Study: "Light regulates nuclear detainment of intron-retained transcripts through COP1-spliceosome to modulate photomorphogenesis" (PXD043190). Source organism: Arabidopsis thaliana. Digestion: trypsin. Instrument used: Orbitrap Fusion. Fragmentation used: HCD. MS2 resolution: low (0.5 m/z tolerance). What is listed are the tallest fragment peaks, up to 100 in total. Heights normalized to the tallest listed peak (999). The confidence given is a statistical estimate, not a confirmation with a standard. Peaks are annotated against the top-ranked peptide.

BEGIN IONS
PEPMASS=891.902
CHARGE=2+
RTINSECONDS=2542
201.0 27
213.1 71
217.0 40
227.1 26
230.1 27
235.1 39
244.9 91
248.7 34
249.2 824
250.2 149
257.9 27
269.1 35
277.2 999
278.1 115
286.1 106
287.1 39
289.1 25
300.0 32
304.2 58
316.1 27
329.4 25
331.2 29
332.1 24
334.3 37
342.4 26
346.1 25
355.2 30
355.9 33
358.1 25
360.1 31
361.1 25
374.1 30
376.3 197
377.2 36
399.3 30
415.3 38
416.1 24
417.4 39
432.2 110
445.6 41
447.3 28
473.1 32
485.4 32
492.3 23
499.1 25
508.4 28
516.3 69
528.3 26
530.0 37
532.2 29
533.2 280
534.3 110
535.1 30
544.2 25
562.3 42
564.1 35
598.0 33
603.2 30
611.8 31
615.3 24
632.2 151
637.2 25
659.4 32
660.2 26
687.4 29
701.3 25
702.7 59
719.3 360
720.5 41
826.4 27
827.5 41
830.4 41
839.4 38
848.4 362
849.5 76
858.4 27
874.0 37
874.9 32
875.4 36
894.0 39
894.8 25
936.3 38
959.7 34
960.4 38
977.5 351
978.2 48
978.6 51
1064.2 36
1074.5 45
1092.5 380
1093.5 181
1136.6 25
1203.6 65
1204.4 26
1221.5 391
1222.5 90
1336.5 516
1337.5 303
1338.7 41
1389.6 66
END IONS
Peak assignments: a2 = 249.2, b2 = 277.2, y2-H2O = 286.1, y2 = 304.2, b3 = 376.3, b3 M+1 = 377.2, y3-NH3 = 415.3, y3 = 432.2, b4 = 447.3, y4-NH3 = 516.3, y4 = 533.2, b5-H2O = 544.2, b5 = 562.3, y5-NH3 = 615.3, y5 = 632.2, y6 = 719.3, y6 M+1 = 720.5, y7-H2O = 830.4, y7 = 848.4, y7 M+1 = 849.5, y8 = 977.5, y9-H2O = 1074.5, y9 = 1092.5, y9 M+1 = 1093.5, y10-H2O = 1203.6, y10 = 1221.5, y10 M+1 = 1222.5, y11 = 1336.5, y11 M+1 = 1337.5, y12-H2O = 1389.6
Shortlist:
1. YLVADEDEESVTQER: 0.99
Modified residues: none; Elemental formula: C74H115N19O32; Calculated mass: 1781.7956 Da; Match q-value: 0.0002; Organism: Arabidopsis thaliana; Observed mass: 1781.789 Da